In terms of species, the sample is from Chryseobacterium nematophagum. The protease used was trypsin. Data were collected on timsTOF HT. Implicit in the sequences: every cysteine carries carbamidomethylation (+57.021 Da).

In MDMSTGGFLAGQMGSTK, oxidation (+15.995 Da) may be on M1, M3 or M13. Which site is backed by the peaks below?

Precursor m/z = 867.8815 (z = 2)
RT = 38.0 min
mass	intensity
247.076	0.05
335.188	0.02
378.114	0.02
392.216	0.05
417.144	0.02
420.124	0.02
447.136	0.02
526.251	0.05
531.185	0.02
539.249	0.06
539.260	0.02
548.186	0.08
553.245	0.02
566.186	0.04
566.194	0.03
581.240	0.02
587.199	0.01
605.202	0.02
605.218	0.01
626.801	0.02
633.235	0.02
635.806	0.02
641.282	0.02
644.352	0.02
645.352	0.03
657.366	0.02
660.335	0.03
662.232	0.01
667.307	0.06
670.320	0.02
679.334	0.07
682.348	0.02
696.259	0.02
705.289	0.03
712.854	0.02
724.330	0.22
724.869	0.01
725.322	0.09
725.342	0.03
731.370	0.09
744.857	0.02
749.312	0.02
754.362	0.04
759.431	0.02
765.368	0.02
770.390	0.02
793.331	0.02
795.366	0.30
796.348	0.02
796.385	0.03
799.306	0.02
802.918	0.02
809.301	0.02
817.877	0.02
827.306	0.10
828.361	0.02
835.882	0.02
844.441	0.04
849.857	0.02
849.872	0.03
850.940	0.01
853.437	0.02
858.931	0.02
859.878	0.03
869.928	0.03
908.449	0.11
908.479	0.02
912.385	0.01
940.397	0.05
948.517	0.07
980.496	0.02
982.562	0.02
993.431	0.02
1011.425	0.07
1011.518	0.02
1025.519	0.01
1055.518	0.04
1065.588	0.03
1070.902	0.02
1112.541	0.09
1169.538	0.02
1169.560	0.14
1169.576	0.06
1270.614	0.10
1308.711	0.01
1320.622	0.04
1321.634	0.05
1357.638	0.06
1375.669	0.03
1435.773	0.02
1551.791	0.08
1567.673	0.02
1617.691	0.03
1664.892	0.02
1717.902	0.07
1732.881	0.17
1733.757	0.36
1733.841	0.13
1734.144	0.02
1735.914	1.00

So it is M13: MDMSTGGFLAGQM[Oxidation]GSTK. Looking at y7 at 724.330, y8 at 795.366 and y12 at 1169.560, the match is with M13, not with M3. M13 accounts for y7 at 724.330, y8 at 795.366 and y12 at 1169.560, which M1 cannot do.

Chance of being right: 0.99
Assigned peaks:
- b2, 247.08
- y3, 335.19
- b3, 378.11
- y4, 392.22
- b4-H2O, 447.14
- y5, 539.25
- b5-H2O, 548.19
- b5, 566.19
- b6-H2O, 605.20
- y13-H2O++, 626.80
- y13++, 635.81
- y7-CH4SO, 660.34
- b7-H2O, 662.23
- y6, 667.31
- y14-H2O++, 670.32
- y7, 724.33
- y8-CH4SO, 731.37
- y8, 795.37
- a8, 799.31
- b8-H2O, 809.30
- b8, 827.31
- prec-CH4SO++, 835.88
- y9, 908.45
- b9, 940.40
- b10, 1011.43
- y10, 1055.52
- y11, 1112.54
- y12, 1169.56
- y13, 1270.61
- y14, 1357.64